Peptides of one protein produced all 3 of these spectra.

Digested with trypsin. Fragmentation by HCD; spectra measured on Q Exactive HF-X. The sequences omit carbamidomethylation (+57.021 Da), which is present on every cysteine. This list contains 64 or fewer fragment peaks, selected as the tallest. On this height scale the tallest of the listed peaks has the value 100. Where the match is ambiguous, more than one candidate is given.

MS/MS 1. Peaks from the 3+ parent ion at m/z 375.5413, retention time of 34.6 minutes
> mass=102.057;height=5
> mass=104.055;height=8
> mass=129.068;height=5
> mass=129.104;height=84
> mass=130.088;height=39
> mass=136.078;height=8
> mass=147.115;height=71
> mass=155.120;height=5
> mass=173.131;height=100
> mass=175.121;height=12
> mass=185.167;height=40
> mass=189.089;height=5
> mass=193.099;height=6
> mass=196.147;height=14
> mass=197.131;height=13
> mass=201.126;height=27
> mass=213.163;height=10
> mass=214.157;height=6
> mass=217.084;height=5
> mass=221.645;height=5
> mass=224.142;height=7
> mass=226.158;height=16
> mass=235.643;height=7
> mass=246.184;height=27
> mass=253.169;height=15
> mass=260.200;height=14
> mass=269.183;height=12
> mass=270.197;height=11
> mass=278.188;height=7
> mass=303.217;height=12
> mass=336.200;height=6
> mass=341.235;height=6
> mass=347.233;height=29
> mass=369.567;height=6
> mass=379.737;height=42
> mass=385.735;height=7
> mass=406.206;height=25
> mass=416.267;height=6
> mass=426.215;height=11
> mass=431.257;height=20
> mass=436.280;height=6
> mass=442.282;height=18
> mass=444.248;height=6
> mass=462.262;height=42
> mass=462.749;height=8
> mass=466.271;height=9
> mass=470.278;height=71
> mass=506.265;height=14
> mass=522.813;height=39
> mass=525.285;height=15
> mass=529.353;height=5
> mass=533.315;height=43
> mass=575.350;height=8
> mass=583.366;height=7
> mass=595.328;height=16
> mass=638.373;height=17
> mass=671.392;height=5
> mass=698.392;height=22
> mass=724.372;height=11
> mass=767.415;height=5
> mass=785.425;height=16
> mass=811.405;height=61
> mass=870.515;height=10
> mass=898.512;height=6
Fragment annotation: a2 = 173.131; y6 = 811.405; b2 = 201.126; y6^2 = 406.206; y4 = 595.328; y8^2 = 506.265; y2 = 303.217; y1 = 175.121; y5 = 724.372; y7^2 = 462.749; immonium Y = 136.078; immonium E = 102.057
ID: LSISEYEKR (confident, 99%)

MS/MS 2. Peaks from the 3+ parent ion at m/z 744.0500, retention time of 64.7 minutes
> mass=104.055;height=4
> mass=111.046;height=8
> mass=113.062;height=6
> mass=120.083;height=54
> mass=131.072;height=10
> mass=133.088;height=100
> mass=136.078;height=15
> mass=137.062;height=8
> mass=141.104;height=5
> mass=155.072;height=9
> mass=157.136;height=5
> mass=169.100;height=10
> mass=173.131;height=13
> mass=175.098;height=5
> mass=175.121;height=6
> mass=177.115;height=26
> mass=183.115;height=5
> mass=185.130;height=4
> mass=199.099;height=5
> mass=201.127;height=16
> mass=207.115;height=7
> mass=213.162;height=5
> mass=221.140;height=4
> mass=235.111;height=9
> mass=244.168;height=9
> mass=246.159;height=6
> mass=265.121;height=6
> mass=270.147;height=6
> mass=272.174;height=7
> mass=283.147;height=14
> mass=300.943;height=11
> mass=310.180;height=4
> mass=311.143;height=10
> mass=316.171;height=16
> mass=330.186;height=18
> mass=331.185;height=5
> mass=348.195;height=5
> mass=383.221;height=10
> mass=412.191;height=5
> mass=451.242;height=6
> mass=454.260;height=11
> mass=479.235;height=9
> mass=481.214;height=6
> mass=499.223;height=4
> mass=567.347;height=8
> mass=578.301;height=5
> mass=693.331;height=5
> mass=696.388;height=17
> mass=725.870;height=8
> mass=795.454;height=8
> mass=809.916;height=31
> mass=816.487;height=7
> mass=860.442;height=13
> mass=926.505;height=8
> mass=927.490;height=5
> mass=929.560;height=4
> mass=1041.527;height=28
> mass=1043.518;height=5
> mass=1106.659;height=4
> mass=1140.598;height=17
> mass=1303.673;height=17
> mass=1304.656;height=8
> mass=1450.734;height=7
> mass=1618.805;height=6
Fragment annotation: immonium F = 120.083; y14^2 = 809.916; y9 = 1041.527; b3-18 = 330.186; y6 = 696.388; y10 = 1140.598; y11 = 1303.673; int PAF = 316.171; b2 = 201.127; immonium Y = 136.078; int FY-28 = 283.147; y15^2 = 860.442; a2 = 173.131; y4 = 454.260; int PA = 169.100; int FY = 311.143; y3 = 383.221; int SF = 235.111; int PAFY = 479.235; y5 = 567.347; y8 = 926.505; y7 = 795.454; y12^2 = 725.870; int SF-28 = 207.115; y12 = 1450.734; y2 = 246.159; y1 = 175.121; int TPA = 270.147; int YT = 265.121; int PAFYV = 578.301; int PA-28 = 141.104; int PAFYVD = 693.331; int LA-28 = 157.136; b2-18 = 183.115; b3 = 348.195; int FYT = 412.191; int SFYT = 499.223; int LA = 185.130; immonium M = 104.055
ID: ISFYTPAFYVDMVELAHAR (confident, 99%)

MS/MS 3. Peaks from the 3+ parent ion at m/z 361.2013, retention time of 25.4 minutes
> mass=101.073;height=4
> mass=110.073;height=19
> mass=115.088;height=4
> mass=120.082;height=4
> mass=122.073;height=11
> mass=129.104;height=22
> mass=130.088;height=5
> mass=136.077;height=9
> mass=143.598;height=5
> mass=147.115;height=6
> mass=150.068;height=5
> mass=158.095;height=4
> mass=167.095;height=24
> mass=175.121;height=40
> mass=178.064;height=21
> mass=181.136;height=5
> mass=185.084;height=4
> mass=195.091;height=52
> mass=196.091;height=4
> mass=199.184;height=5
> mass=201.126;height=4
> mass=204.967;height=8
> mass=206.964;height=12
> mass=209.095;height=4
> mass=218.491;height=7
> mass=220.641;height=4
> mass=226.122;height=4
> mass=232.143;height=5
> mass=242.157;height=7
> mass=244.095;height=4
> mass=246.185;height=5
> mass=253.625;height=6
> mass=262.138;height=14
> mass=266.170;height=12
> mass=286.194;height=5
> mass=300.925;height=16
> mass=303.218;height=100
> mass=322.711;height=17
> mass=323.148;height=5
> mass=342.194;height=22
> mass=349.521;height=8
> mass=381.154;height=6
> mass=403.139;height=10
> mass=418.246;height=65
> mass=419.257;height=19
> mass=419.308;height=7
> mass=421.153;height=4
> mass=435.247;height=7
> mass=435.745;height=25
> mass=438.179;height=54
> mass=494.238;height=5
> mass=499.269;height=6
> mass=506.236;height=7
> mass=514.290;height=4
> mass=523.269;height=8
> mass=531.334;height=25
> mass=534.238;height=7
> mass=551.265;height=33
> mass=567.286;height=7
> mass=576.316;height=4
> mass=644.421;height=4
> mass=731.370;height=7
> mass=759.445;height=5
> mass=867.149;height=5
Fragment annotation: y2 = 303.218; y3 = 418.246; b4 = 438.179; b2 = 195.091; y1 = 175.121; b5 = 551.265; y7-17^2 = 435.745; y4 = 531.334; a2 = 167.095; y8^3 = 342.194; immonium H = 110.073; y5^2 = 322.711; y4^2 = 266.170; a5 = 523.269; b5-17 = 534.238; y7-18^2 = 435.247; int HQD = 381.154; y2-17 = 286.194; y2-17^2 = 143.598; y6 = 759.445; b3 = 323.148; immonium Q = 101.073; y1-17 = 158.095; int QD = 244.095; y5 = 644.421; b4-17 = 421.153
ID: GHQDLLDKR (confident, 99%)

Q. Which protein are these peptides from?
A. Hydroxymethylglutaryl-CoA synthase (CKN69_05820, A0A2R8A2H4, Carnobacterium divergens).

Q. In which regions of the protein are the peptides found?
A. ISFYTPAFYVDMVELAHAR (8-26), GHQDLLDKR (331-339), LSISEYEKR (342-350).

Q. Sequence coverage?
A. covered=37; length=388 residues; coverage=10%